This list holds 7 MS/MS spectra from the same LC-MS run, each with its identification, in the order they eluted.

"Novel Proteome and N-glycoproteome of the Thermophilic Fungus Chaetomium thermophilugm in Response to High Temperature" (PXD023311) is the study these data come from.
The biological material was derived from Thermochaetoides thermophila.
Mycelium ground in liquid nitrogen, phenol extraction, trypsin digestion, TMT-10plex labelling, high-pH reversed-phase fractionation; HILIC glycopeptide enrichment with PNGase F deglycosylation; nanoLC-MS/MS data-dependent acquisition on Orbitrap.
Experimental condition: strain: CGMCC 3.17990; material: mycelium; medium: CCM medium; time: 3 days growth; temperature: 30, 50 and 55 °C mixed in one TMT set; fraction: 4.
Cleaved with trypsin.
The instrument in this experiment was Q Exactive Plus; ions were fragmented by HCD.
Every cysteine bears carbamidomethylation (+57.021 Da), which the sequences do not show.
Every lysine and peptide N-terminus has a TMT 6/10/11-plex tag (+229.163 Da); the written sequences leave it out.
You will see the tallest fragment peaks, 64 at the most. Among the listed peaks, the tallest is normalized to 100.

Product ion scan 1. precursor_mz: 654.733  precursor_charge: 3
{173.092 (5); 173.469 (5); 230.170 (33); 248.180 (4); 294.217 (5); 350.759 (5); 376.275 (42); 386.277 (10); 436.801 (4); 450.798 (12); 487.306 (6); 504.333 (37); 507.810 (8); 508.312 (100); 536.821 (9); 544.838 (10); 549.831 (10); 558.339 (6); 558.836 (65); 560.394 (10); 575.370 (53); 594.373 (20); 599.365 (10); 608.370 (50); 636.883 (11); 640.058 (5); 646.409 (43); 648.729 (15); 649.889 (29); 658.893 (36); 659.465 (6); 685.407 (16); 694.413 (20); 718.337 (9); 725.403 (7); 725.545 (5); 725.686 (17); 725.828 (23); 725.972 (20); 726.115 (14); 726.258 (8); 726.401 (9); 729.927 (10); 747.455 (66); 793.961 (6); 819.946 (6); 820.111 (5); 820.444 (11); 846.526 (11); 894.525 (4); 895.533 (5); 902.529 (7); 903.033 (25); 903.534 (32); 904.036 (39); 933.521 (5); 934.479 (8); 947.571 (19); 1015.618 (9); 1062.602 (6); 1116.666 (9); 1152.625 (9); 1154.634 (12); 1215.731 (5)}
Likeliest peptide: KLAEDTVTAAQK
Confidence: 0.99
Chemical formula: C78[13C]12H155N18[15N]3O26; Matched intensity: 67%
Fragment ions:
{173.092 (5) [int(TA)]; 173.469 (5) [unassigned]; 230.170 (33) [intact tag]; 248.180 (4) [unassigned]; 294.217 (5) [b1++]; 350.759 (5) [b2++]; 376.275 (42) [y1]; 386.277 (10) [b3++]; 436.801 (4) [unassigned]; 450.798 (12) [b4++]; 487.306 (6) [y2-NH3]; 504.333 (37) [y2]; 507.810 (8) [unassigned]; 508.312 (100) [b5++]; 536.821 (9) [unassigned]; 544.838 (10) [unassigned]; 549.831 (10) [b6-H2O++]; 558.339 (6) [y3-NH3]; 558.836 (65) [b6++]; 560.394 (10) [unassigned]; 575.370 (53) [y3]; 594.373 (20) [unassigned]; 599.365 (10) [b7-H2O++]; 608.370 (50) [b7++]; 636.883 (11) [unassigned]; 640.058 (5) [unassigned]; 646.409 (43) [y4]; 648.729 (15) [precursor-H2O+++]; 649.889 (29) [b8-H2O++]; 658.893 (36) [b8++]; 659.465 (6) [unassigned]; 685.407 (16) [b9-H2O++]; 694.413 (20) [b9++]; 718.337 (9) [unassigned]; 725.403 (7) [unassigned]; 725.545 (5) [unassigned]; 725.686 (17) [unassigned]; 725.828 (23) [unassigned]; 725.972 (20) [unassigned]; 726.115 (14) [unassigned]; 726.258 (8) [unassigned]; 726.401 (9) [unassigned]; 729.927 (10) [b10++]; 747.455 (66) [y5]; 793.961 (6) [b11++]; 819.946 (6) [unassigned]; 820.111 (5) [unassigned]; 820.444 (11) [unassigned]; 846.526 (11) [y6]; 894.525 (4) [unassigned]; 895.533 (5) [unassigned]; 902.529 (7) [unassigned]; 903.033 (25) [unassigned]; 903.534 (32) [unassigned]; 904.036 (39) [unassigned]; 933.521 (5) [unassigned]; 934.479 (8) [unassigned]; 947.571 (19) [y7]; 1015.618 (9) [b5]; 1062.602 (6) [y8]; 1116.666 (9) [b6]; 1152.625 (9) [unassigned]; 1154.634 (12) [unassigned]; 1215.731 (5) [b7]}

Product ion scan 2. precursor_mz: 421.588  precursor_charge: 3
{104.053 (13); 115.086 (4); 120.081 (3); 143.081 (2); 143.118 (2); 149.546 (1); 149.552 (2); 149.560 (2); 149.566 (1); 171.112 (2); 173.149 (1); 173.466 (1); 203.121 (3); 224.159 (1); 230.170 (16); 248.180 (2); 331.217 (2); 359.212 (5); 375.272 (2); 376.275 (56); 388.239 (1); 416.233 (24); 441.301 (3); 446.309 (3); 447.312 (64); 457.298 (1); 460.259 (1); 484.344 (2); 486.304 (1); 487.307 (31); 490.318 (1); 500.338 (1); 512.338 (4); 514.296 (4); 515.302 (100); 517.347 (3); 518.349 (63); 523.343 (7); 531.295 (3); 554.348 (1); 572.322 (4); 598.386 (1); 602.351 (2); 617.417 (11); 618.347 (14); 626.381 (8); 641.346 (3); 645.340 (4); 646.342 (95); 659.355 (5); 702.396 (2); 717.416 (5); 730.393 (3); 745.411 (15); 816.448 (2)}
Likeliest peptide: EGVMVAAK
Confidence: 0.99
Chemical formula: C50[13C]8H101N11[15N]2O15S; Matched intensity: 86%
Fragment ions:
{104.053 (13) [imm(M)]; 115.086 (4) [int(AA-CO)]; 120.081 (3) [unassigned]; 143.081 (2) [int(AA)]; 143.118 (2) [int(VA-CO)]; 149.546 (1) [unassigned]; 149.552 (2) [unassigned]; 149.560 (2) [unassigned]; 149.566 (1) [unassigned]; 171.112 (2) [int(VA)]; 173.149 (1) [unassigned]; 173.466 (1) [unassigned]; 203.121 (3) [unassigned]; 224.159 (1) [y2++]; 230.170 (16) [intact tag]; 248.180 (2) [unassigned]; 331.217 (2) [a1]; 359.212 (5) [b1]; 375.272 (2) [unassigned]; 376.275 (56) [y1]; 388.239 (1) [a2]; 416.233 (24) [b2]; 441.301 (3) [unassigned]; 446.309 (3) [unassigned]; 447.312 (64) [y2]; 457.298 (1) [unassigned]; 460.259 (1) [unassigned]; 484.344 (2) [unassigned]; 486.304 (1) [unassigned]; 487.307 (31) [a3]; 490.318 (1) [unassigned]; 500.338 (1) [y3-H2O]; 512.338 (4) [unassigned]; 514.296 (4) [unassigned]; 515.302 (100) [b3]; 517.347 (3) [unassigned]; 518.349 (63) [y3]; 523.343 (7) [unassigned]; 531.295 (3) [unassigned]; 554.348 (1) [unassigned]; 572.322 (4) [unassigned]; 598.386 (1) [unassigned]; 602.351 (2) [unassigned]; 617.417 (11) [y4]; 618.347 (14) [a4]; 626.381 (8) [unassigned]; 641.346 (3) [unassigned]; 645.340 (4) [unassigned]; 646.342 (95) [b4]; 659.355 (5) [unassigned]; 702.396 (2) [unassigned]; 717.416 (5) [a5]; 730.393 (3) [unassigned]; 745.411 (15) [b5]; 816.448 (2) [b6]}

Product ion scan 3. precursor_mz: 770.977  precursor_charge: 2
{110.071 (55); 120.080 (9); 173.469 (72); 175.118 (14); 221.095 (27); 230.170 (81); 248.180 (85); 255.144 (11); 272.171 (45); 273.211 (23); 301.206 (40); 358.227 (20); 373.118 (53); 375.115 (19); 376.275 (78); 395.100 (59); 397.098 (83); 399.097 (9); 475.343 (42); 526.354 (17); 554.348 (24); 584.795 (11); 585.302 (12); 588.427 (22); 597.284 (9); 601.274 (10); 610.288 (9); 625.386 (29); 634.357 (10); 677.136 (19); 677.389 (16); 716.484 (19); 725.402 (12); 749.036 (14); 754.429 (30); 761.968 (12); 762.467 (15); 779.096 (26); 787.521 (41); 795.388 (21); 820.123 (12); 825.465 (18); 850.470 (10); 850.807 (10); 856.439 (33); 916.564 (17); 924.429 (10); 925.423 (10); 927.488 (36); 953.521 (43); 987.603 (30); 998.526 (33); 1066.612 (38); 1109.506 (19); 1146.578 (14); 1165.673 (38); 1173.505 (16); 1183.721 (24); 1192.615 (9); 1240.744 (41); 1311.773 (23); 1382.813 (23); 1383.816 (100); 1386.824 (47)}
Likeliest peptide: AGPVAEAQIVK
Confidence: 0.99
Chemical formula: C64[13C]8H123N15[15N]2O19; Matched intensity: 40%
Fragment ions:
{110.071 (55) [unassigned]; 120.080 (9) [unassigned]; 173.469 (72) [unassigned]; 175.118 (14) [unassigned]; 221.095 (27) [unassigned]; 230.170 (81) [intact tag]; 248.180 (85) [unassigned]; 255.144 (11) [unassigned]; 272.171 (45) [unassigned]; 273.211 (23) [a1]; 301.206 (40) [b1]; 358.227 (20) [b2]; 373.118 (53) [unassigned]; 375.115 (19) [unassigned]; 376.275 (78) [y1]; 395.100 (59) [unassigned]; 397.098 (83) [unassigned]; 399.097 (9) [unassigned]; 475.343 (42) [y2]; 526.354 (17) [a4]; 554.348 (24) [b4]; 584.795 (11) [unassigned]; 585.302 (12) [unassigned]; 588.427 (22) [y3]; 597.284 (9) [unassigned]; 601.274 (10) [unassigned]; 610.288 (9) [unassigned]; 625.386 (29) [b5]; 634.357 (10) [unassigned]; 677.136 (19) [unassigned]; 677.389 (16) [unassigned]; 716.484 (19) [y4]; 725.402 (12) [unassigned]; 749.036 (14) [unassigned]; 754.429 (30) [b6]; 761.968 (12) [precursor-H2O++]; 762.467 (15) [precursor-NH3++]; 779.096 (26) [unassigned]; 787.521 (41) [y5]; 795.388 (21) [unassigned]; 820.123 (12) [unassigned]; 825.465 (18) [b7]; 850.470 (10) [unassigned]; 850.807 (10) [unassigned]; 856.439 (33) [unassigned]; 916.564 (17) [y6]; 924.429 (10) [unassigned]; 925.423 (10) [unassigned]; 927.488 (36) [unassigned]; 953.521 (43) [b8]; 987.603 (30) [y7]; 998.526 (33) [unassigned]; 1066.612 (38) [b9]; 1109.506 (19) [unassigned]; 1146.578 (14) [unassigned]; 1165.673 (38) [b10]; 1173.505 (16) [unassigned]; 1183.721 (24) [y9]; 1192.615 (9) [unassigned]; 1240.744 (41) [y10]; 1311.773 (23) [unassigned]; 1382.813 (23) [unassigned]; 1383.816 (100) [unassigned]; 1386.824 (47) [unassigned]}

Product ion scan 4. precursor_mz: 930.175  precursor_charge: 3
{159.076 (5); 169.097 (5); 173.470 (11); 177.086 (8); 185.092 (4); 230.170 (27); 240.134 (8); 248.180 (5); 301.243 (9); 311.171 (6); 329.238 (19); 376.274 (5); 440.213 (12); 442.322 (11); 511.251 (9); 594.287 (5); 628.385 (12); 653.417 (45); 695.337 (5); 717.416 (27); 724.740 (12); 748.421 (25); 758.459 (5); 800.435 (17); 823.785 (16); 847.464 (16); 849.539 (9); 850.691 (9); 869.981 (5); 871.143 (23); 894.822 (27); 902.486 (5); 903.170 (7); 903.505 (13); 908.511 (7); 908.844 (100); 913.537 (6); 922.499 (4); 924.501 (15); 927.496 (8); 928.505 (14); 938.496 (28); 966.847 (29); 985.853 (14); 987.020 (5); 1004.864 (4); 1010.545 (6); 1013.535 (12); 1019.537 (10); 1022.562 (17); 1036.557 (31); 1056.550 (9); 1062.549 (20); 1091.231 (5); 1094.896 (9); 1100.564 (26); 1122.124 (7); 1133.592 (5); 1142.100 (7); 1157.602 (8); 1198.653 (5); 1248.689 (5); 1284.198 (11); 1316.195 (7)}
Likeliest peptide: VITNTLDENECKPVPPM[+15.9949]K
Confidence: 0.90
Chemical formula: C113[13C]12H209N26[15N]3O37S2; Matched intensity: 40%
Fragment ions:
{159.076 (5) [unassigned]; 169.097 (5) [unassigned]; 173.470 (11) [unassigned]; 177.086 (8) [unassigned]; 185.092 (4) [unassigned]; 230.170 (27) [intact tag]; 240.134 (8) [unassigned]; 248.180 (5) [unassigned]; 301.243 (9) [a1]; 311.171 (6) [unassigned]; 329.238 (19) [b1]; 376.274 (5) [y1]; 440.213 (12) [unassigned]; 442.322 (11) [b2]; 511.251 (9) [unassigned]; 594.287 (5) [unassigned]; 628.385 (12) [unassigned]; 653.417 (45) [y4-CH4SO]; 695.337 (5) [unassigned]; 717.416 (27) [y4]; 724.740 (12) [unassigned]; 748.421 (25) [unassigned]; 758.459 (5) [b5]; 800.435 (17) [unassigned]; 823.785 (16) [unassigned]; 847.464 (16) [unassigned]; 849.539 (9) [y6-CH4SO]; 850.691 (9) [unassigned]; 869.981 (5) [unassigned]; 871.143 (23) [unassigned]; 894.822 (27) [unassigned]; 902.486 (5) [unassigned]; 903.170 (7) [unassigned]; 903.505 (13) [unassigned]; 908.511 (7) [unassigned]; 908.844 (100) [precursor-CH4SO+++]; 913.537 (6) [y6]; 922.499 (4) [unassigned]; 924.501 (15) [precursor-NH3+++]; 927.496 (8) [unassigned]; 928.505 (14) [unassigned]; 938.496 (28) [b12++]; 966.847 (29) [unassigned]; 985.853 (14) [unassigned]; 987.020 (5) [b13++]; 1004.864 (4) [unassigned]; 1010.545 (6) [unassigned]; 1013.535 (12) [unassigned]; 1019.537 (10) [unassigned]; 1022.562 (17) [unassigned]; 1036.557 (31) [b14++]; 1056.550 (9) [unassigned]; 1062.549 (20) [unassigned]; 1091.231 (5) [unassigned]; 1094.896 (9) [unassigned]; 1100.564 (26) [unassigned]; 1122.124 (7) [unassigned]; 1133.592 (5) [unassigned]; 1142.100 (7) [unassigned]; 1157.602 (8) [unassigned]; 1198.653 (5) [unassigned]; 1248.689 (5) [unassigned]; 1284.198 (11) [unassigned]; 1316.195 (7) [unassigned]}

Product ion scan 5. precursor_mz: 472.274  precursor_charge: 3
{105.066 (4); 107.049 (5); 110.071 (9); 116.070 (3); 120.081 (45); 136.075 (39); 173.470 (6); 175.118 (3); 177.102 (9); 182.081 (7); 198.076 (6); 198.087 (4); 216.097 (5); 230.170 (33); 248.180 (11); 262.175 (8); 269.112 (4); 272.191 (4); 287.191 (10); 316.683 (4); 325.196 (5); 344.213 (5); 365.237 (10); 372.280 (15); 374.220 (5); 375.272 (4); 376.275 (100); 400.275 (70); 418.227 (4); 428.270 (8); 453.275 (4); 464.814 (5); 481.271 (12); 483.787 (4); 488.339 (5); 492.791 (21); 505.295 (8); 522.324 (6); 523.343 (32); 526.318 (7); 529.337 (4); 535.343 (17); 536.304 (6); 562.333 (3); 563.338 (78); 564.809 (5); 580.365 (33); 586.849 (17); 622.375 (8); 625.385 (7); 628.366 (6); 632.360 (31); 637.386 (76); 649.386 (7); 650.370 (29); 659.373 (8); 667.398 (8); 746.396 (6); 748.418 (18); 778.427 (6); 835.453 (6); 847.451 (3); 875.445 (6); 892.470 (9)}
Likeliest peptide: GLYSQGGFK
Confidence: 0.99
Chemical formula: C60[13C]8H105N13[15N]2O17; Matched intensity: 72%
Fragment ions:
{105.066 (4) [unassigned]; 107.049 (5) [unassigned]; 110.071 (9) [unassigned]; 116.070 (3) [unassigned]; 120.081 (45) [imm(F)]; 136.075 (39) [imm(Y)]; 173.470 (6) [unassigned]; 175.118 (3) [unassigned]; 177.102 (9) [unassigned]; 182.081 (7) [unassigned]; 198.076 (6) [unassigned]; 198.087 (4) [int(SQ-H2O)]; 216.097 (5) [int(SQ)]; 230.170 (33) [intact tag]; 248.180 (11) [unassigned]; 262.175 (8) [y2++]; 269.112 (4) [unassigned]; 272.191 (4) [unassigned]; 287.191 (10) [b1]; 316.683 (4) [unassigned]; 325.196 (5) [unassigned]; 344.213 (5) [unassigned]; 365.237 (10) [unassigned]; 372.280 (15) [a2]; 374.220 (5) [unassigned]; 375.272 (4) [unassigned]; 376.275 (100) [y1]; 400.275 (70) [b2]; 418.227 (4) [y6-NH3++]; 428.270 (8) [unassigned]; 453.275 (4) [unassigned]; 464.814 (5) [unassigned]; 481.271 (12) [unassigned]; 483.787 (4) [unassigned]; 488.339 (5) [unassigned]; 492.791 (21) [unassigned]; 505.295 (8) [unassigned]; 522.324 (6) [unassigned]; 523.343 (32) [y2]; 526.318 (7) [unassigned]; 529.337 (4) [unassigned]; 535.343 (17) [a3]; 536.304 (6) [unassigned]; 562.333 (3) [unassigned]; 563.338 (78) [b3]; 564.809 (5) [unassigned]; 580.365 (33) [y3]; 586.849 (17) [unassigned]; 622.375 (8) [a4]; 625.385 (7) [unassigned]; 628.366 (6) [unassigned]; 632.360 (31) [b4-H2O]; 637.386 (76) [y4]; 649.386 (7) [unassigned]; 650.370 (29) [b4]; 659.373 (8) [unassigned]; 667.398 (8) [unassigned]; 746.396 (6) [unassigned]; 748.418 (18) [y5-NH3]; 778.427 (6) [b5]; 835.453 (6) [b6]; 847.451 (3) [unassigned]; 875.445 (6) [b7-NH3]; 892.470 (9) [b7]}

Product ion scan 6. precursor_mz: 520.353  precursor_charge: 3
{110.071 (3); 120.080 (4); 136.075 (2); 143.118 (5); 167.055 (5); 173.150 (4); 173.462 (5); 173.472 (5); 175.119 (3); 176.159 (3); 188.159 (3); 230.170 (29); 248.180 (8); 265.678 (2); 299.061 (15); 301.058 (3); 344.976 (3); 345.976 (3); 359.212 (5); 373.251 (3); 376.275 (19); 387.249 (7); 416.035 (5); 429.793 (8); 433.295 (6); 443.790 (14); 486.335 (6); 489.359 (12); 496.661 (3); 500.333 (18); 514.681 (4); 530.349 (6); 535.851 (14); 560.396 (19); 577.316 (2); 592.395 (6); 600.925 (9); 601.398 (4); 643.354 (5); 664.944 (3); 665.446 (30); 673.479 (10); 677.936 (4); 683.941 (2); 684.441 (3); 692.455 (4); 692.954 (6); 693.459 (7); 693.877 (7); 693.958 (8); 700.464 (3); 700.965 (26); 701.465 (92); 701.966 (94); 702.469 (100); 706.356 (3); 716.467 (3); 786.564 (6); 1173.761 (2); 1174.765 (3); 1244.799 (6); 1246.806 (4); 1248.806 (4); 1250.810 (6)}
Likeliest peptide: EAVKLALK
Confidence: 0.99
Chemical formula: C64[13C]12H134N13[15N]3O17; Matched intensity: 22%
Fragment ions:
{110.071 (3) [unassigned]; 120.080 (4) [unassigned]; 136.075 (2) [unassigned]; 143.118 (5) [unassigned]; 167.055 (5) [unassigned]; 173.150 (4) [unassigned]; 173.462 (5) [unassigned]; 173.472 (5) [unassigned]; 175.119 (3) [unassigned]; 176.159 (3) [unassigned]; 188.159 (3) [unassigned]; 230.170 (29) [intact tag]; 248.180 (8) [unassigned]; 265.678 (2) [unassigned]; 299.061 (15) [unassigned]; 301.058 (3) [unassigned]; 344.976 (3) [unassigned]; 345.976 (3) [unassigned]; 359.212 (5) [b1]; 373.251 (3) [unassigned]; 376.275 (19) [y1]; 387.249 (7) [unassigned]; 416.035 (5) [unassigned]; 429.793 (8) [unassigned]; 433.295 (6) [unassigned]; 443.790 (14) [b4++]; 486.335 (6) [unassigned]; 489.359 (12) [y2]; 496.661 (3) [unassigned]; 500.333 (18) [b5++]; 514.681 (4) [precursor-NH3+++]; 530.349 (6) [unassigned]; 535.851 (14) [b6++]; 560.396 (19) [y3]; 577.316 (2) [unassigned]; 592.395 (6) [b7++]; 600.925 (9) [y7++]; 601.398 (4) [unassigned]; 643.354 (5) [unassigned]; 664.944 (3) [unassigned]; 665.446 (30) [unassigned]; 673.479 (10) [y4]; 677.936 (4) [unassigned]; 683.941 (2) [unassigned]; 684.441 (3) [unassigned]; 692.455 (4) [unassigned]; 692.954 (6) [unassigned]; 693.459 (7) [unassigned]; 693.877 (7) [unassigned]; 693.958 (8) [unassigned]; 700.464 (3) [unassigned]; 700.965 (26) [unassigned]; 701.465 (92) [unassigned]; 701.966 (94) [unassigned]; 702.469 (100) [unassigned]; 706.356 (3) [unassigned]; 716.467 (3) [unassigned]; 786.564 (6) [unassigned]; 1173.761 (2) [unassigned]; 1174.765 (3) [unassigned]; 1244.799 (6) [unassigned]; 1246.806 (4) [unassigned]; 1248.806 (4) [unassigned]; 1250.810 (6) [unassigned]}

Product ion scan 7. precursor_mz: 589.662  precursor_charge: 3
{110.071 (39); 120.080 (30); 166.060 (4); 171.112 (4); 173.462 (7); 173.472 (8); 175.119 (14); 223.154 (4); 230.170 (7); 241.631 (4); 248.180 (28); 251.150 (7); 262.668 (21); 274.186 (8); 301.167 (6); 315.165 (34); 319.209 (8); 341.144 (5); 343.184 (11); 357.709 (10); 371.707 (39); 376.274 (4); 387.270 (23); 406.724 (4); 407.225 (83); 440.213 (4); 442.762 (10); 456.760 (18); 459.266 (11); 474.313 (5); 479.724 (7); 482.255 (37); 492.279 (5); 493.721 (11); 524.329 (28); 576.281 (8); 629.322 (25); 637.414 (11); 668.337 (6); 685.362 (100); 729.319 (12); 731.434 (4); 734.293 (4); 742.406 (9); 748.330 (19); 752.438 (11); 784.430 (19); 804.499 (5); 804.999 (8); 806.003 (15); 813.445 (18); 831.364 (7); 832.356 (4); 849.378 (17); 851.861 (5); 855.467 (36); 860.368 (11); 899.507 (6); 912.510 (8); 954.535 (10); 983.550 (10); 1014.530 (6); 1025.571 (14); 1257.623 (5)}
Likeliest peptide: DHFLAVAVPENVAR
Confidence: 0.99
Chemical formula: C77[13C]4H128N21[15N]O22; Matched intensity: 62%
Fragment ions:
{110.071 (39) [imm(H)]; 120.080 (30) [imm(F)]; 166.060 (4) [unassigned]; 171.112 (4) [int(AV)]; 173.462 (7) [unassigned]; 173.472 (8) [unassigned]; 175.119 (14) [y1]; 223.154 (4) [unassigned]; 230.170 (7) [intact tag]; 241.631 (4) [b2++]; 248.180 (28) [unassigned]; 251.150 (7) [unassigned]; 262.668 (21) [unassigned]; 274.186 (8) [unassigned]; 301.167 (6) [unassigned]; 315.165 (34) [b3++]; 319.209 (8) [unassigned]; 341.144 (5) [int(PEN)]; 343.184 (11) [y6++]; 357.709 (10) [unassigned]; 371.707 (39) [b4++]; 376.274 (4) [unassigned]; 387.270 (23) [unassigned]; 406.724 (4) [unassigned]; 407.225 (83) [b5++]; 440.213 (4) [int(VPEN)]; 442.762 (10) [unassigned]; 456.760 (18) [b6++]; 459.266 (11) [y4]; 474.313 (5) [unassigned]; 479.724 (7) [unassigned]; 482.255 (37) [b2]; 492.279 (5) [b7++]; 493.721 (11) [unassigned]; 524.329 (28) [unassigned]; 576.281 (8) [unassigned]; 629.322 (25) [b3]; 637.414 (11) [unassigned]; 668.337 (6) [y6-NH3]; 685.362 (100) [y6]; 729.319 (12) [unassigned]; 731.434 (4) [unassigned]; 734.293 (4) [unassigned]; 742.406 (9) [b4]; 748.330 (19) [unassigned]; 752.438 (11) [unassigned]; 784.430 (19) [y7]; 804.499 (5) [unassigned]; 804.999 (8) [unassigned]; 806.003 (15) [unassigned]; 813.445 (18) [b5]; 831.364 (7) [unassigned]; 832.356 (4) [unassigned]; 849.378 (17) [unassigned]; 851.861 (5) [unassigned]; 855.467 (36) [y8]; 860.368 (11) [unassigned]; 899.507 (6) [unassigned]; 912.510 (8) [b6]; 954.535 (10) [y9]; 983.550 (10) [b7]; 1014.530 (6) [unassigned]; 1025.571 (14) [y10]; 1257.623 (5) [unassigned]}